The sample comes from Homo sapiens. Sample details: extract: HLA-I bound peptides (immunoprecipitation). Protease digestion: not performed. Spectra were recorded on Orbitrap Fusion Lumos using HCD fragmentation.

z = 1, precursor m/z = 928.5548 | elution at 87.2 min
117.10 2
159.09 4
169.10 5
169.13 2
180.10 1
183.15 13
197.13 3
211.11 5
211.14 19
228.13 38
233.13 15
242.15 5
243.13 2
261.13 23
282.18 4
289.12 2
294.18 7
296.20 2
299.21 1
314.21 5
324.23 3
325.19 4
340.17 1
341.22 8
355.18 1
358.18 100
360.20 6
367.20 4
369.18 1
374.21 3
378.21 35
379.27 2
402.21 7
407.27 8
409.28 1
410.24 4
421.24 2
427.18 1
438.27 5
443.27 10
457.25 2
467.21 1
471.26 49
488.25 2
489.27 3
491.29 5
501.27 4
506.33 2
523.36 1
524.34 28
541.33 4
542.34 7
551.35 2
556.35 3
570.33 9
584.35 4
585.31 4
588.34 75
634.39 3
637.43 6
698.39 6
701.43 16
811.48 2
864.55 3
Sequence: VQIPIM(ox)LV
Match probability: 99%
Molecular formula: C43H77N9O11S; Precursor mass error: +1.3 ppm; Explained intensity: 66%; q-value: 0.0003; Protein's organism: Homo sapiens
Fragment ions: 228.13 is b2; 314.21 is y3-CH4SO; 324.23 is int IPI; 341.22 is b3; 358.18 is int PIM(ox); 360.20 is y3-H2O; 374.21 is int IM(ox)L; 378.21 is y3; 421.24 is b4-NH3; 438.27 is b4; 471.26 is int IPIM(ox); 491.29 is y4; 523.36 is a5; 524.34 is y5-CH4SO; 551.35 is b5; 588.34 is y5; 634.39 is b6-CH4SO; 637.43 is y6-CH4SO; 698.39 is b6; 701.43 is y6; 811.48 is b7; 864.55 is precursor-CH4SO